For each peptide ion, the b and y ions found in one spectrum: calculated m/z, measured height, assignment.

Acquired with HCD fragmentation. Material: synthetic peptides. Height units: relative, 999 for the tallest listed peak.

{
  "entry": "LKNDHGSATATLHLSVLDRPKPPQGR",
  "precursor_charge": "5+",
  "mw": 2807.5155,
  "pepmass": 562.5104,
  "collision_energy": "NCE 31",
  "ions": {"175.119": [47, "y1"],"242.186": [56, "b2"],"304.661": [80, "b5²⁺"],"333.172": [96, "b6²⁺"],"449.565": [164, "b13³⁺"],"468.280": [82, "y8²⁺"],"487.260": [46, "b14³⁺"],"498.249": [48, "b10²⁺"],"516.271": [68, "b15³⁺"],"533.974": [282, "y14³⁺"],"548.773": [186, "b11²⁺"],"582.336": [104, "y10²⁺"],"605.315": [74, "b12²⁺"],"608.315": [69, "b5"],"629.030": [92, "y17³⁺"],"631.870": [116, "y11²⁺"],"662.713": [77, "y18³⁺"],"673.844": [95, "b13²⁺"],"675.386": [999, "y12²⁺"],"686.392": [196, "y19³⁺"],"715.403": [97, "y20³⁺"],"731.928": [566, "y13²⁺"],"734.410": [250, "y21³⁺"],"779.452": [58, "y7"],"800.458": [171, "y14²⁺"]}
}

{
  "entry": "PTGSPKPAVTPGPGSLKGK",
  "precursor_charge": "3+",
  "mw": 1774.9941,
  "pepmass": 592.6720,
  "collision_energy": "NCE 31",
  "ions": {"147.113": [106, "y1"],"199.108": [191, "b2"],"204.134": [70, "y2"],"256.129": [43, "b3"],"333.184": [38, "b7²⁺"],"343.161": [106, "b4"],"343.713": [231, "y7²⁺"],"372.224": [115, "y8²⁺"],"418.237": [134, "b9²⁺"],"420.751": [999, "y9²⁺"],"468.761": [380, "b10²⁺"],"471.274": [132, "y10²⁺"],"545.798": [66, "b12²⁺"],"568.309": [74, "b6"],"604.854": [64, "y13²⁺"],"686.420": [296, "y7"],"717.427": [101, "y15²⁺"],"743.441": [293, "y8"],"789.454": [171, "y17²⁺"],"835.467": [209, "b9"],"840.494": [932, "y9"],"936.515": [399, "b10"],"941.541": [91, "y10"],"1208.700": [102, "y13"]}
}

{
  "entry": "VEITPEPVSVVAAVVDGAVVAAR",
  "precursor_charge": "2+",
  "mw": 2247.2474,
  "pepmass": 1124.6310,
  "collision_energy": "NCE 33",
  "ions": {"175.119": [147, "y1"],"229.118": [489, "b2"],"342.202": [152, "b3"],"443.250": [121, "b4"],"643.389": [999, "y7"],"758.416": [524, "y8"],"857.484": [364, "y9"],"956.552": [255, "y10"],"1027.589": [319, "y11"],"1098.627": [463, "y12"],"1197.695": [480, "y13"],"1296.763": [102, "y14"],"1383.795": [271, "y15"],"1579.917": [312, "y17"],"1806.012": [204, "y19"]}
}

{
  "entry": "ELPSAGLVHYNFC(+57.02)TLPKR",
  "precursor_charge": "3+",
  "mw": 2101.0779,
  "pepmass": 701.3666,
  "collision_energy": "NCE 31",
  "ions": {"175.119": [211, "y1"],"200.637": [8, "y3²⁺"],"243.134": [207, "b2"],"307.703": [9, "y5²⁺"],"340.187": [7, "b3"],"387.718": [10, "y6²⁺"],"400.267": [344, "y3"],"461.252": [40, "y7²⁺"],"513.351": [83, "y4"],"518.274": [10, "y8²⁺"],"599.805": [65, "y9²⁺"],"614.398": [165, "y5"],"668.335": [360, "y10²⁺"],"717.869": [179, "y11²⁺"],"774.411": [212, "y12²⁺"],"774.429": [212, "y6"],"802.922": [396, "y13²⁺"],"838.440": [442, "y14²⁺"],"881.956": [770, "y15²⁺"],"921.497": [167, "y7"],"930.483": [999, "y16²⁺"],"1035.540": [205, "y8"],"1198.604": [246, "y9"],"1335.663": [182, "y10"],"1434.731": [46, "y11"]}
}

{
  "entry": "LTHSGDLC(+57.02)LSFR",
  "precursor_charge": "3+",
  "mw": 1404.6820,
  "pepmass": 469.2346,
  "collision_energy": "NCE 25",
  "ions": {"175.119": [66, "y1"],"205.113": [20, "y3²⁺"],"215.139": [9, "b2"],"261.655": [63, "y4²⁺"],"306.143": [59, "b6²⁺"],"322.187": [120, "y2"],"341.671": [115, "y5²⁺"],"352.198": [30, "b3"],"362.685": [70, "b7²⁺"],"398.213": [15, "y6²⁺"],"409.219": [940, "y3"],"439.230": [15, "b4"],"442.700": [87, "b8²⁺"],"496.251": [7, "b5"],"499.242": [8, "b9²⁺"],"522.303": [999, "y4"],"527.753": [5, "y9²⁺"],"542.758": [12, "b10²⁺"],"596.282": [15, "y10²⁺"],"611.278": [388, "b6"],"646.806": [12, "y11²⁺"],"682.334": [295, "y5"],"724.362": [411, "b7"],"795.418": [6, "y6"],"884.393": [206, "b8"],"997.477": [9, "b9"],"1054.499": [5, "y9"]}
}

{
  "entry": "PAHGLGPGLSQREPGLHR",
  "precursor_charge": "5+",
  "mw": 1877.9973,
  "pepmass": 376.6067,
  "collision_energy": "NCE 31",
  "ions": {"153.582": [128, "b3²⁺"],"156.593": [62, "y2²⁺"],"169.097": [106, "b2"],"175.119": [362, "y1"],"182.092": [97, "b4²⁺"],"290.172": [156, "y5²⁺"],"312.178": [215, "y2"],"363.178": [212, "b4"],"417.230": [41, "y11³⁺"],"432.744": [73, "y7²⁺"],"449.581": [245, "y12³⁺"],"476.262": [54, "b5"],"482.283": [131, "y4"],"496.773": [186, "y8²⁺"],"523.283": [332, "b16³⁺"],"533.283": [262, "b6"],"540.289": [999, "y9²⁺"],"579.336": [213, "y5"],"596.831": [193, "y10²⁺"],"625.342": [855, "y11²⁺"],"687.357": [44, "b8"],"702.379": [48, "y13²⁺"],"708.379": [49, "y6"]}
}

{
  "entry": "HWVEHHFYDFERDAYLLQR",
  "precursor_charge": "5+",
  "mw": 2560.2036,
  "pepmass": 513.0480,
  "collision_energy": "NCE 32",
  "ions": {"175.119": [277, "y1"],"208.634": [30, "y3²⁺"],"303.178": [731, "y2"],"324.146": [173, "b2"],"325.152": [23, "b7³⁺"],"413.691": [251, "b6²⁺"],"416.262": [999, "y3"],"423.214": [25, "b3"],"487.225": [124, "b7²⁺"],"517.791": [30, "y8²⁺"],"529.346": [194, "y4"],"552.257": [62, "b4"],"582.312": [26, "y9²⁺"],"600.262": [322, "b13³⁺"],"623.941": [441, "b14³⁺"],"626.270": [74, "b9²⁺"],"655.846": [73, "y10²⁺"],"678.296": [210, "b15³⁺"],"689.315": [246, "b5"],"713.360": [92, "y11²⁺"],"826.374": [58, "b6"],"899.890": [76, "b13²⁺"],"935.408": [266, "b14²⁺"],"1016.940": [30, "b15²⁺"]}
}

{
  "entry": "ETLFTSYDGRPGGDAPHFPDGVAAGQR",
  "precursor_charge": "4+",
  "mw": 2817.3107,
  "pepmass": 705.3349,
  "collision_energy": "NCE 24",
  "ions": {"175.119": [24, "y1"],"231.098": [119, "b2"],"344.182": [90, "b3"],"431.236": [11, "y4"],"435.725": [65, "y9²⁺"],"491.250": [37, "b4"],"502.273": [19, "y5"],"509.259": [41, "y10²⁺"],"550.266": [21, "y17³⁺"],"592.298": [18, "b5"],"621.307": [121, "y19³⁺"],"626.315": [36, "y12²⁺"],"658.363": [18, "y7"],"659.649": [122, "y20³⁺"],"661.834": [98, "y13²⁺"],"714.003": [275, "y21³⁺"],"743.014": [653, "y22³⁺"],"776.697": [999, "y23³⁺"],"824.895": [77, "y17²⁺"],"825.719": [522, "y24³⁺"],"863.414": [243, "y25³⁺"],"870.443": [187, "y9"],"1017.511": [26, "y10"]}
}

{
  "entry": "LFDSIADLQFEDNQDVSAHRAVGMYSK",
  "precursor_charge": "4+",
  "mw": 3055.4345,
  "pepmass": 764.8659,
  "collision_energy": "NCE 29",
  "ions": {"147.113": [217, "y1"],"234.145": [168, "y2"],"261.160": [441, "b2"],"376.187": [224, "b3"],"397.208": [163, "y3"],"463.219": [227, "b4"],"524.771": [59, "y9²⁺"],"528.249": [37, "y4"],"560.290": [74, "y10²⁺"],"576.303": [130, "b5"],"585.270": [241, "y5"],"603.806": [215, "y11²⁺"],"636.295": [49, "y17³⁺"],"647.340": [43, "b6"],"653.340": [252, "y12²⁺"],"684.339": [65, "y6"],"710.854": [268, "y13²⁺"],"755.376": [117, "y7"],"762.367": [370, "b7"],"774.883": [185, "y14²⁺"],"831.904": [355, "y15²⁺"],"889.418": [630, "y16²⁺"],"953.939": [513, "y17²⁺"],"1003.509": [93, "b9"],"1027.473": [999, "y18²⁺"],"1048.536": [125, "y9"],"1091.503": [203, "y19²⁺"],"1119.573": [78, "y10"],"1148.045": [117, "y20²⁺"],"1205.558": [161, "y21²⁺"],"1206.605": [269, "y11"],"1241.077": [137, "y22²⁺"],"1305.673": [82, "y12"],"1420.700": [56, "y13"]}
}

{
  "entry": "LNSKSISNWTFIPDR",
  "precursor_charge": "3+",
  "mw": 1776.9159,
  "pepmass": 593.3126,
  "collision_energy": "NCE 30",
  "ions": {"175.119": [217, "y1"],"194.103": [44, "y3²⁺"],"228.134": [103, "b2"],"290.146": [26, "y2"],"315.166": [46, "b3"],"387.199": [690, "y3"],"500.283": [415, "y4"],"515.769": [49, "b9²⁺"],"530.293": [41, "b5"],"566.293": [56, "b10²⁺"],"643.377": [41, "b6"],"647.351": [999, "y5"],"730.409": [85, "b7"],"732.386": [37, "y12²⁺"],"748.399": [616, "y6"],"775.902": [49, "y13²⁺"],"832.923": [47, "y14²⁺"],"844.452": [188, "b8"],"934.478": [45, "y7"],"1030.532": [40, "b9"],"1131.579": [33, "b10"]}
}